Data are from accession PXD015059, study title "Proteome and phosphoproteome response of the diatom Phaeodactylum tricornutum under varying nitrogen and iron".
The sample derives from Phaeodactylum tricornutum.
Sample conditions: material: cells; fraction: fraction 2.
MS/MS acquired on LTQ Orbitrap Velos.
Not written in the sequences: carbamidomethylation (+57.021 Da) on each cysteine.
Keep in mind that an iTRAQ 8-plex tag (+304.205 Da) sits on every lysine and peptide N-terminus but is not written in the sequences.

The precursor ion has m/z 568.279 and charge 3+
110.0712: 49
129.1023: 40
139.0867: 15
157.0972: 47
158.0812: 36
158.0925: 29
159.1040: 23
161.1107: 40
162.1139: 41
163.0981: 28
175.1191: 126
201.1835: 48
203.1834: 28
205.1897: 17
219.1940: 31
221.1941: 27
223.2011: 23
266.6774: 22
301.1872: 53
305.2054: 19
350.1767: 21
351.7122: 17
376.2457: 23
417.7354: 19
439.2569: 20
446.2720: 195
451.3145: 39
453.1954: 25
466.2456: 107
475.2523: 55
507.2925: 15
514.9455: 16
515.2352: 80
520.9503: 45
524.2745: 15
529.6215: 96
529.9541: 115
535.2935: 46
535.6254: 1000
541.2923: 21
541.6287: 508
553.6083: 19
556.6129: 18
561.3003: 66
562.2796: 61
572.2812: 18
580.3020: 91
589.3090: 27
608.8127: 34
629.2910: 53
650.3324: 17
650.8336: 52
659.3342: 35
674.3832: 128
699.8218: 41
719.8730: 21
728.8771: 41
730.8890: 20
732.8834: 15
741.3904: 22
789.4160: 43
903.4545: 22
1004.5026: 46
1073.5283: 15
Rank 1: ARS[+79.9663]TNDLDGTLR
Reliability: probable, 90%
Mods: phosphorylation on S3
Chemical formula: C59[13C]7H116N22[15N]O27P
Theoretical neutral mass: 1701.8354 Da
Intensity explained: 56%
Cleavages seen: 9 of 11
Residues the ladder does not order: G9-L11
Marked peaks: {"175.12": "y1", "446.27": "y4", "561.30": "y5", "674.38": "y6", "789.42": "y7", "903.45": "y8", "1004.50": "y9", "376.25": "b1", "266.68": "b2^2", "350.18": "b3^2", "515.24": "b6^2", "629.29": "b8^2", "158.09": "y1-17", "1073.53": "y10-98", "301.19": "b3-98^2", "351.71": "b4-98^2", "466.25": "b6-98^2", "580.30": "b8-98^2", "608.81": "b9-98^2", "659.33": "b10-98^2", "699.82": "b10-17^2", "535.63": "p-98^3", "562.28": "p-18^3"}